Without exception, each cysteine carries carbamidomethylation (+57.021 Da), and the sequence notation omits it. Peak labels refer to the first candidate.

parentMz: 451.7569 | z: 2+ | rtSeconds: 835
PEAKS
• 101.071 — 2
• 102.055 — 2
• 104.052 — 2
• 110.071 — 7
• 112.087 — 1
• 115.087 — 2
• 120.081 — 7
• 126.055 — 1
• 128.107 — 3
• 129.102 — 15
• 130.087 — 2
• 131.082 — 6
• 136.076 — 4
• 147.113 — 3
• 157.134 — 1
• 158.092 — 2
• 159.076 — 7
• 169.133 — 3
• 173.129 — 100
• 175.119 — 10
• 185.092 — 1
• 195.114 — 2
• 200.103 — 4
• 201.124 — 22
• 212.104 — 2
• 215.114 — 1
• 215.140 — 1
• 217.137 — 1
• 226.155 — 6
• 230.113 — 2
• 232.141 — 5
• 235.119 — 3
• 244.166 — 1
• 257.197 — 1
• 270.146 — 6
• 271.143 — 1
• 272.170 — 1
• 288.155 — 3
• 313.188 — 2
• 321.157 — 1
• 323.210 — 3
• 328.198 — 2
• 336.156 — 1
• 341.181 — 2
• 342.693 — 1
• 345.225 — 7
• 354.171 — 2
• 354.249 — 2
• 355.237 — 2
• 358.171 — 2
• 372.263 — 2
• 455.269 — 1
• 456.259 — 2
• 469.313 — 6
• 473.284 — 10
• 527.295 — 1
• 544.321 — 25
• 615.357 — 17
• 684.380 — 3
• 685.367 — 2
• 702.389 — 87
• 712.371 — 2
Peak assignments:
* 175.12 = y1 +R
* 232.14 = y2 +G
* 345.23 = y3 +L
* 473.28 = y4 +Q
* 544.32 = y5 +A
* 615.36 = y6 +A
* 702.39 = y7 +S
* 201.12 = b2 +SL
* 288.16 = b3 +S
* 158.09 = y1-NH3
* 215.11 = y2-NH3
* 328.20 = y3-NH3
* 456.26 = y4-NH3
* 527.30 = y5-NH3
* 684.38 = y7-H2O
* 685.37 = y7-NH3
* 342.69 = y7-H2O^2+
* 270.15 = b3-H2O
* 341.18 = b4-H2O
* 173.13 = a2
* 131.08 = int SA-CO
* 159.08 = int SA
* 200.10 = int AQ
* 212.10 = int SAA-H2O
* 230.11 = int SAA
* 271.14 = int AAQ
* 313.19 = int AQL
* 358.17 = int SAAQ
* 101.07 = imm. Q
* 112.09 = imm. R-NH3
Likeliest peptide: SLSAAQLGR [99%]
Calculated mass: 901.4981 Da | Precursor mass error: +1.2 ppm | Bonds covered: 7 of 8 | Observed mass: 901.499 Da

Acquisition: Proteolysis was carried out with trypsin. Data acquired on Orbitrap Exploris 480.